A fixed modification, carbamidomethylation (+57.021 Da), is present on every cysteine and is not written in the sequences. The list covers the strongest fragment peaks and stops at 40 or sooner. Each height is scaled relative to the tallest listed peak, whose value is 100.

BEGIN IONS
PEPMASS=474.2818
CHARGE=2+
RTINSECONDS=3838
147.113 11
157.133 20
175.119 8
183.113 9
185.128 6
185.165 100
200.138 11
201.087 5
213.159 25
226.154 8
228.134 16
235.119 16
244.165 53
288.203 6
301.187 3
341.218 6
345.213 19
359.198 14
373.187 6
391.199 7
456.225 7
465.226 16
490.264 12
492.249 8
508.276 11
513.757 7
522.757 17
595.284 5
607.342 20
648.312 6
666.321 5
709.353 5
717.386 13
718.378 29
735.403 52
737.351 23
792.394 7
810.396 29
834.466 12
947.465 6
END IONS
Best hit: LVQVYTPK (confidence 0.99)
PTMs: none
Chemical formula: C45H74N10O12
Calculated mass: 946.5488 Da
Error: +0.3 ppm
Intensity explained: 65%
Cleavages seen: 7 of 7
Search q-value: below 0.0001
Source protein: Type I restriction-modification system, S subunit (hsdS, Q6MH62)
Observed mass: 946.549 Da
Residues whose order the peaks leave open: none
Fragment matches:
y1: 147.113
a2: 185.165
int. VQ-28: 200.138
b2: 213.159
y2-18: 226.154
int. VQ: 228.134
y2: 244.165
b3: 341.218
y3: 345.213
y6-18^2: 359.198
int. QVY: 391.199
y4-18: 490.264
y4: 508.276
y5: 607.342
y6-18: 717.386
y6-17: 718.378
y6: 735.403
y7: 834.466

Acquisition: Sample conditions: organism: Bdellovibrio bacteriovorus; material: cells; extract: whole cell extract; method: Q Exactive, HCD, 120 min gradient. Digestion protease: trypsin. Peptides were fragmented with HCD.